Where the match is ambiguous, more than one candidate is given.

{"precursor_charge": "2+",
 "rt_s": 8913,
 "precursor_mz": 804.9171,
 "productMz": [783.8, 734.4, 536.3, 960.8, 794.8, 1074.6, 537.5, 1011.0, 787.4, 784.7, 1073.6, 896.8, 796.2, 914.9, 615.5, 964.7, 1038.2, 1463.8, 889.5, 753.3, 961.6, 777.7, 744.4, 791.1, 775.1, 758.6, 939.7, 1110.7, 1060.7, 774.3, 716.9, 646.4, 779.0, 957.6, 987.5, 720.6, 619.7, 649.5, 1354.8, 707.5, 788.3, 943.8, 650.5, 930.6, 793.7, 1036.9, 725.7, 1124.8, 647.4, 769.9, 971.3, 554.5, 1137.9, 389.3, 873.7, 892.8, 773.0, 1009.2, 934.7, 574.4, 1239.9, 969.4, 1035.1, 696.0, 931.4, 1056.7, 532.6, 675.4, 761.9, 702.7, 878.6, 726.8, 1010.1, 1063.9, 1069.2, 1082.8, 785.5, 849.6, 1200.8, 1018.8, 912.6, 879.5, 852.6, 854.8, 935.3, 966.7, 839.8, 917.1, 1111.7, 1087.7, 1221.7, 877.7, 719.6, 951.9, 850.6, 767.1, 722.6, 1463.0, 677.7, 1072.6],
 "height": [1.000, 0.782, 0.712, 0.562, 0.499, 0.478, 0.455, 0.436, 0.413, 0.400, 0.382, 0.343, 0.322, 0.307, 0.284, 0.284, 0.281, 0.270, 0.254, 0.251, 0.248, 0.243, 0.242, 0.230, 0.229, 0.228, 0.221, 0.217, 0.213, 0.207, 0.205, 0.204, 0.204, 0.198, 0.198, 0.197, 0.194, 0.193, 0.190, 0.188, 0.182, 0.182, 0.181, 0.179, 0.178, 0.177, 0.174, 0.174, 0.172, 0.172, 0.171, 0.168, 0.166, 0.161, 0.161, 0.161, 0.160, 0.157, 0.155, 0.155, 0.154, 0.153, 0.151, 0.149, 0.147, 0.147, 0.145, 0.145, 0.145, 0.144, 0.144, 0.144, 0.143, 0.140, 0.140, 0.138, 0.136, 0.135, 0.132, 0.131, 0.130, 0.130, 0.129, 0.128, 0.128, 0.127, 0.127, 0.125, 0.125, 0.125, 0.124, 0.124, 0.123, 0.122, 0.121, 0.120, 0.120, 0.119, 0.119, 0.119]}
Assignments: [(389.3, "y3 +LEK"), (536.3, "y4 +F"), (649.5, "y5 +I"), (720.6, "y6 +A"), (849.6, "y7 +E"), (1110.7, "y9 +FN"), (734.4, "y12²⁺ +IDQ"), (646.4, "b5"), (889.5, "b7 +NE"), (1073.6, "b9 +AI"), (796.2, "parent-H2O²⁺"), (1111.7, "y9 13C")]
Peptide: (+43.01)-VIDQFNEAIFLEK
ID confidence: high, 90%
Cleavages seen: 8 of 12
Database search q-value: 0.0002
Organism: Bacillus subtilis
Measured neutral mass: 1607.820 Da

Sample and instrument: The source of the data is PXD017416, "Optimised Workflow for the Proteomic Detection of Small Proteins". The sample under study is from Bacillus subtilis subsp. subtilis str. 168. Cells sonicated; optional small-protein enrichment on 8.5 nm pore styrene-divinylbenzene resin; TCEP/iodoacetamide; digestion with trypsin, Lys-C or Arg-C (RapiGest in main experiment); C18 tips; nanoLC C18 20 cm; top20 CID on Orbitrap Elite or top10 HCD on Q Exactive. Conditions of this sample: strain: 168 trp+; material: cells; extract: Lys-C digest; method: LTQ Orbitrap Elite, CID. Cleavage enzyme: trypsin. Fragmented by CID. Fragment m/z values are accurate only to about 0.5.